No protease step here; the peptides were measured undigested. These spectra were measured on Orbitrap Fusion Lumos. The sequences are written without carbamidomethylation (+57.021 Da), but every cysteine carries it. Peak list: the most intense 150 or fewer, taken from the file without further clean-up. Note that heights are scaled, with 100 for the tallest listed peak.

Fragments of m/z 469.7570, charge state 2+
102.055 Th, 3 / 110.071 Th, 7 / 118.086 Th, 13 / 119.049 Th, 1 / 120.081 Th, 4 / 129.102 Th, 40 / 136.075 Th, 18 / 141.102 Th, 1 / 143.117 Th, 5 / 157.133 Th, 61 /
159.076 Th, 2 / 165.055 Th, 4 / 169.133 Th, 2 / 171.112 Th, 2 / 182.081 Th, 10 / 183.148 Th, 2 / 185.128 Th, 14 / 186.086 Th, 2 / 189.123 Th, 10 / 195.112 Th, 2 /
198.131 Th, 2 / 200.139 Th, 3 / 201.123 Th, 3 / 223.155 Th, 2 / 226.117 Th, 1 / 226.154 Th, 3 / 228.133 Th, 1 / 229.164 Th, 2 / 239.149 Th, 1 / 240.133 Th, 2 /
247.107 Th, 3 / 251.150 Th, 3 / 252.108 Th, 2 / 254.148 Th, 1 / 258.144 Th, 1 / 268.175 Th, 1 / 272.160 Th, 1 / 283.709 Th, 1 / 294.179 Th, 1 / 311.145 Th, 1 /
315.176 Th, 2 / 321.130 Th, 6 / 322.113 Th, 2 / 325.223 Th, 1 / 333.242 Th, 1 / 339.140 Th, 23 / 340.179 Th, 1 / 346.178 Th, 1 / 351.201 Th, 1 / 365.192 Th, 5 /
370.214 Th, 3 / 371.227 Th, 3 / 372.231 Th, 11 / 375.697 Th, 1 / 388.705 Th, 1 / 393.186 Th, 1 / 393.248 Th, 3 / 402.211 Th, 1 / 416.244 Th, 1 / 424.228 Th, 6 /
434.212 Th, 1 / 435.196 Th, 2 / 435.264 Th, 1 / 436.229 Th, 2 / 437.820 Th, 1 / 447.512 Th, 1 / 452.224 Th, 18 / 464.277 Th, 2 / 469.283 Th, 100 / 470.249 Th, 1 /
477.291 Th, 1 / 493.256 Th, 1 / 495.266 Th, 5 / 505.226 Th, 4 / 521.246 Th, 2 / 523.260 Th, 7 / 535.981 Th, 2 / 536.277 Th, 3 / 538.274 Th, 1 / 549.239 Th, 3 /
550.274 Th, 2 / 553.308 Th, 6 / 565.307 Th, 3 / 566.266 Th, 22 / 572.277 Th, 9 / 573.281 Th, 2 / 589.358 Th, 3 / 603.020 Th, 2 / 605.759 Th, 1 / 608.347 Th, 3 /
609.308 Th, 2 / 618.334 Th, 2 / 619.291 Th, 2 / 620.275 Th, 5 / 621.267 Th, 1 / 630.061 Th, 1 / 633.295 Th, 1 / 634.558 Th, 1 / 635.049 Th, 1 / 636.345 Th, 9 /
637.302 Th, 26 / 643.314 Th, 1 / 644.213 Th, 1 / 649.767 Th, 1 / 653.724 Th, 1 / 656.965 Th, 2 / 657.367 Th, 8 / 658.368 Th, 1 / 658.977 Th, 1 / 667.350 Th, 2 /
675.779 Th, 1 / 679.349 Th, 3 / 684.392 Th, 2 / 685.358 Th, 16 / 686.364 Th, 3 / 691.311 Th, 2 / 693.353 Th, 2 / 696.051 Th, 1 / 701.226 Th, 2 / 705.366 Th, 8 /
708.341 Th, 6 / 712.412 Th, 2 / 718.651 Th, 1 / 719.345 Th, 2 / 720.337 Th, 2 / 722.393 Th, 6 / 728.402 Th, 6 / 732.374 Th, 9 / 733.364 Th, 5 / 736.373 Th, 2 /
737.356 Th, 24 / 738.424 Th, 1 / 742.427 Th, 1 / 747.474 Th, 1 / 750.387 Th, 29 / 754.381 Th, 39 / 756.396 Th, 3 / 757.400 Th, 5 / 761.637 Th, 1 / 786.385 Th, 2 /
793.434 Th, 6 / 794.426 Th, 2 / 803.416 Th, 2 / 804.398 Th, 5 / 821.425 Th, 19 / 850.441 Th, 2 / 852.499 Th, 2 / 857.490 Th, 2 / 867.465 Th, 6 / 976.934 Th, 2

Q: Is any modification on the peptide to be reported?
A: No modification to report.

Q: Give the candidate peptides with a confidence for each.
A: ALSNHLNAV [99%]

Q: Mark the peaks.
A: imm H 110.071, y1 118.086, a2 157.133, y2-18 171.112, b2 185.128, int. NA 186.086, y2 189.123, int. LN-28 200.139, int. LS 201.123, int. HL-28 223.155, int. LN 228.133, int. HL 251.150, int. NH 252.108, b3-18 254.148, b3 272.160, int. SNH-18 321.130, int. SNH 339.140, int. NHL 365.192, b7^2+ 375.697, b8-18^2+ 402.211, int. HLNA 436.229, int. LSNH 452.224, a5 495.266, b5 523.260, y5-17 536.277, y5 553.308, a6 608.347, b6-18 618.334, b6 636.345, y6 667.350, a7 722.393, b7-18 732.374, b7-17 733.364, y7-18 736.373, y7-17 737.356, b7 750.387, y7 754.381, a8 793.434, b8-18 803.416, b8-17 804.398, b8 821.425, y8-17 850.441, y8 867.465

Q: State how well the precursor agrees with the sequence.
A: The calculated m/z comes out at 469.7563, for an error of +1.4 ppm.